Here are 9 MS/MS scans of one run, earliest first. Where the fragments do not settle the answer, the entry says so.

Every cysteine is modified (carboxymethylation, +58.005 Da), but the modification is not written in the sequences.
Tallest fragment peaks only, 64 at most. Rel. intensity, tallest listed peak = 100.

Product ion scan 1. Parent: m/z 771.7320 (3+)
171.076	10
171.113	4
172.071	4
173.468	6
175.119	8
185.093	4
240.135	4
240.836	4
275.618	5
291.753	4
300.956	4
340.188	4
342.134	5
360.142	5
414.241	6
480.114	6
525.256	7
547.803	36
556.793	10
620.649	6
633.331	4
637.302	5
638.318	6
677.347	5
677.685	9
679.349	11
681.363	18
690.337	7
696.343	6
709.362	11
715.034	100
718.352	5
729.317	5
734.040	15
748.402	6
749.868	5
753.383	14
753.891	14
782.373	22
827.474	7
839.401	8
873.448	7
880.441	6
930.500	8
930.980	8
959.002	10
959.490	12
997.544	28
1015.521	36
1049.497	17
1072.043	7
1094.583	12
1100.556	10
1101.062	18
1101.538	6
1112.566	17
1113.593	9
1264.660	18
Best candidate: IGP(+15.99)P(+15.99)GPSGISGPP(+15.99)GPP(+15.99)GPAGKEGLR
Confidence: moderate, 75%
Ion assignments: b2 at 171.113, y1 at 175.119, y8^2 at 414.241, y11^2 at 547.803, b7 at 638.318, y22^3 at 677.347, y22^3 isotope at 677.685, y14^2 at 681.363, y23^3 at 715.034, y24^3 at 734.040, y16^2 at 753.383, y16^2 isotope at 753.891, y8 at 827.474, y19-NH3^2 at 873.448, y21^2 at 959.002, y10 at 997.544, y22^2 at 1015.521, y23^2 at 1072.043, y24^2 at 1100.556, y24^2 isotope at 1101.062, y13 at 1264.660

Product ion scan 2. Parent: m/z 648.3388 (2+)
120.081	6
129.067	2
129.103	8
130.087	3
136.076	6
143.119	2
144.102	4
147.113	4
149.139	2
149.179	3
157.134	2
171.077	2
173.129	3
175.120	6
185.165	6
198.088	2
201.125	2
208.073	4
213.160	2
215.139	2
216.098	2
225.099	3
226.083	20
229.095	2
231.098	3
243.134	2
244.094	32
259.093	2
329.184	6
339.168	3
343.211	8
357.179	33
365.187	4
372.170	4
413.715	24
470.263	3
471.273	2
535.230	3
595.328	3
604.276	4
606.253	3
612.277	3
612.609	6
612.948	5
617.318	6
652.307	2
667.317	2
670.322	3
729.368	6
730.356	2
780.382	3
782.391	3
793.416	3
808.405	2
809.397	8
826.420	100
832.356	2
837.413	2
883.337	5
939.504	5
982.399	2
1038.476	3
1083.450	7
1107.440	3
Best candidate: (+27.99)-SQLLPPTQNNR
Confidence: moderate, 80%
Close rivals: S(+27.99)QLLPPTQNNR (very low, 5%)
The peaks do not settle the modification site.
Ion assignments for the first candidate: y1 at 175.120, a2 at 216.098, b2-H2O at 226.083, int NN at 229.095, b2 at 244.094, a3 at 329.184, b3-H2O at 339.168, b3 at 357.179, y6^2 at 365.187, y7^2 at 413.715, b4 at 470.263, int PPTQNN at 652.307, y6 at 729.368, y7-H2O at 808.405, y7-NH3 at 809.397, y7 at 826.420, y8 at 939.504

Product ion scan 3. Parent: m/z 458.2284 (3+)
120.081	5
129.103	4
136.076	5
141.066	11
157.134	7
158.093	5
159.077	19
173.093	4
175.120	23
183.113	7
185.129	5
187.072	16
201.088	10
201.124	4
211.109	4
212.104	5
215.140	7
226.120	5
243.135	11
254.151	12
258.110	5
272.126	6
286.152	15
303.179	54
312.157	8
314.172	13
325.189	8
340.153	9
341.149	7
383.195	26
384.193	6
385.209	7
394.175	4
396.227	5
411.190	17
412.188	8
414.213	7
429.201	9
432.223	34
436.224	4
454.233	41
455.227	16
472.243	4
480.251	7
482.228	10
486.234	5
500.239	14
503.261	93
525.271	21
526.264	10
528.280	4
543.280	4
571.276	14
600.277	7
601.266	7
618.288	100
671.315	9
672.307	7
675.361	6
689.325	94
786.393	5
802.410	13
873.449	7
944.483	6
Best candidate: no reliable match

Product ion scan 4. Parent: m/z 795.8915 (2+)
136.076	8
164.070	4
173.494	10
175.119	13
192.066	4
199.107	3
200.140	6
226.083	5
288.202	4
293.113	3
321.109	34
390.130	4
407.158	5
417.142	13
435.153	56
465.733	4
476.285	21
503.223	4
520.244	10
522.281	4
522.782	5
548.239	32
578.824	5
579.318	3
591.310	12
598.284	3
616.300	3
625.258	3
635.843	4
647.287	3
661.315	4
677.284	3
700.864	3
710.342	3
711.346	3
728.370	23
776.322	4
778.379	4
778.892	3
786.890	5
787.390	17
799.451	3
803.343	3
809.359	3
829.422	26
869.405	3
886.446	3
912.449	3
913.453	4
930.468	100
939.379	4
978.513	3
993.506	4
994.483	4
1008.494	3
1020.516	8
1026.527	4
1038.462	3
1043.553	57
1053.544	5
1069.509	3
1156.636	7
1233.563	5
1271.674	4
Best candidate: (+27.99)-YENLITTHDSTIR
Confidence: high, 90%
Ion assignments: imm. Y at 136.076, a1 at 164.070, y1 at 175.119, b1 at 192.066, y2 at 288.202, a2 at 293.113, b2 at 321.109, a3 at 407.158, b3-H2O at 417.142, b3 at 435.153, y8^2 at 465.733, y4 at 476.285, a4 at 520.244, y9^2 at 522.281, y9^2 isotope at 522.782, b4 at 548.239, y10^2 at 578.824, y5 at 591.310, y11^2 at 635.843, b5 at 661.315, y6-NH3 at 711.346, y6 at 728.370, prec-H2O^2 at 786.890, prec-NH3^2 at 787.390, y7 at 829.422, y8-H2O at 912.449, y8-NH3 at 913.453, y8 at 930.468, y9-NH3 at 1026.527, y9 at 1043.553, y10 at 1156.636

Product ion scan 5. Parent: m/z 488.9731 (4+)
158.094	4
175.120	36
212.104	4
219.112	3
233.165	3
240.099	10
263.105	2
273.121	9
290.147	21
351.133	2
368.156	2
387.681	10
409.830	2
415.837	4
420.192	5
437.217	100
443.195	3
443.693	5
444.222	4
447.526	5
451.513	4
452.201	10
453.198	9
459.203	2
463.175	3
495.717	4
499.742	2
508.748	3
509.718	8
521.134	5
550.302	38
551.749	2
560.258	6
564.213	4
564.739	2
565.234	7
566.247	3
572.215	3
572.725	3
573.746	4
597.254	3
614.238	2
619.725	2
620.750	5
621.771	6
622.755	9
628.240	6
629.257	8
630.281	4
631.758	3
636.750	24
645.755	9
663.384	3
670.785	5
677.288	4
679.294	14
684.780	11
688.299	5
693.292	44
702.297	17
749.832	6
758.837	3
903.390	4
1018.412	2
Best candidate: EQQDEFKEAFLLFDR and a calcium ion in place of two protons (+37.947 Da), position not fixed by the fragments
Confidence: low, 40%
Ion assignments: y1-NH3 at 158.094, y1 at 175.120, y3^2 at 219.112, b2-H2O at 240.099, int FD at 263.105, y2-NH3 at 273.121, y2 at 290.147, b3-H2O at 368.156, y3-NH3 at 420.192, y3 at 437.217, b7-H2O^2 at 463.175, b4-H2O at 521.134, y4 at 550.302, b9^2 at 572.215, b10-H2O^2 at 636.750, b10^2 at 645.755, y5 at 663.384, b11-H2O^2 at 693.292, b11^2 at 702.297, b12-H2O^2 at 749.832, b12^2 at 758.837

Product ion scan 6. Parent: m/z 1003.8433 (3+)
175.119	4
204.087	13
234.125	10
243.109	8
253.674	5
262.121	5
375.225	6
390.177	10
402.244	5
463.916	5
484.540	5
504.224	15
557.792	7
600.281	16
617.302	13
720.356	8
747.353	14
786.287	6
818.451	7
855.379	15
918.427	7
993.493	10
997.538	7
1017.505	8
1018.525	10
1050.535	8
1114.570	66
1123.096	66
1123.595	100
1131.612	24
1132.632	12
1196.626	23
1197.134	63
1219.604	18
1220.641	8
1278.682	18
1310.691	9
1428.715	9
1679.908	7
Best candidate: NFQNIFPPSATLHLSN(+0.98)IPPSISEEDLK
Confidence: low, 50%
Ion assignments: a2 at 234.125, int QN at 243.109, b2 at 262.121, y3 at 375.225, b3 at 390.177, b4 at 504.224, y10^2 at 557.792, b5-NH3 at 600.281, b5 at 617.302, y6 at 720.356, b6-NH3 at 747.353, y9 at 1017.505, y10 at 1114.570, y21^2 at 1123.595, y22^2 at 1197.134, y24^2 at 1310.691

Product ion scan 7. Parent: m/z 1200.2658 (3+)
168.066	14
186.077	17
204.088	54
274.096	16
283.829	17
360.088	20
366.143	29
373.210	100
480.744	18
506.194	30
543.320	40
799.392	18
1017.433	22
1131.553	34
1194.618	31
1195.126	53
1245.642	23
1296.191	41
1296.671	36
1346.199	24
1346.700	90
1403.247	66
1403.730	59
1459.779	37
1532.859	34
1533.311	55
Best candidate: not identified

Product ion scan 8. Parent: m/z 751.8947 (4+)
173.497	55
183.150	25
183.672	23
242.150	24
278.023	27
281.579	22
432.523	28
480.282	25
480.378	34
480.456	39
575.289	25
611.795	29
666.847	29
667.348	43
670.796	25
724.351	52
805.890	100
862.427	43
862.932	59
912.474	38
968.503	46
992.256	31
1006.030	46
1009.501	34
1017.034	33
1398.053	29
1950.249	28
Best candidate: FDLGPLLSEPLVLYN(+0.98)QNLSNRPSFNR
Confidence: low, 45%
Close rivals: FDLGPLLSEPLVLYNQNLSN(+0.98)RPSFNR (very low, 5%)
The peaks do not settle the modification site.
Ion assignments for the first candidate: y14^3 at 575.289, y11^2 at 666.847, y11^2 isotope at 667.348, y12^2 at 724.351, y13^2 at 805.890, y14^2 at 862.427, y14^2 isotope at 862.932, y16^2 at 968.503, y17^2 at 1017.034

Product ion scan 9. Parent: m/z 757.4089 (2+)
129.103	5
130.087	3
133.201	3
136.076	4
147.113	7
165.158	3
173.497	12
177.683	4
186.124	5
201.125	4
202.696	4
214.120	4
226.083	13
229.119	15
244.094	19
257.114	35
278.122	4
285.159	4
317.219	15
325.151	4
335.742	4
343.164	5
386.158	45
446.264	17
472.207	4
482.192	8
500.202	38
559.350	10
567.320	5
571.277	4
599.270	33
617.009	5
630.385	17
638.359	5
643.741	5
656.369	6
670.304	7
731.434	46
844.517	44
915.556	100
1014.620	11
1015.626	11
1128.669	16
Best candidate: (+27.99)-EVENVAITALEGLK
Confidence: high, 90%
Ion assignments: y1-H2O at 129.103, y1-NH3 at 130.087, y1 at 147.113, int NV-CO at 186.124, int NV at 214.120, int EN-H2O at 226.083, a2 at 229.119, int EN at 244.094, b2 at 257.114, int NVA at 285.159, y3 at 317.219, int VEN-H2O at 325.151, int VEN at 343.164, b3 at 386.158, y4 at 446.264, a4 at 472.207, b4-H2O at 482.192, b4 at 500.202, y5 at 559.350, a5 at 571.277, b5 at 599.270, y6 at 630.385, b6 at 670.304, y7 at 731.434, y8 at 844.517, y9 at 915.556, y10 at 1014.620, y10 isotope at 1015.626, y11 at 1128.669

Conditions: Taxonomy: Sus scrofa. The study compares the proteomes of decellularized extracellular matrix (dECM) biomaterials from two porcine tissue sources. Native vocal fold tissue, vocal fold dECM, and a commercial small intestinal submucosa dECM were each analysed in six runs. Experimental condition: material: vocal fold; treatment: decellularized. Enzyme: trypsin. The instrument in this experiment was Orbitrap Fusion.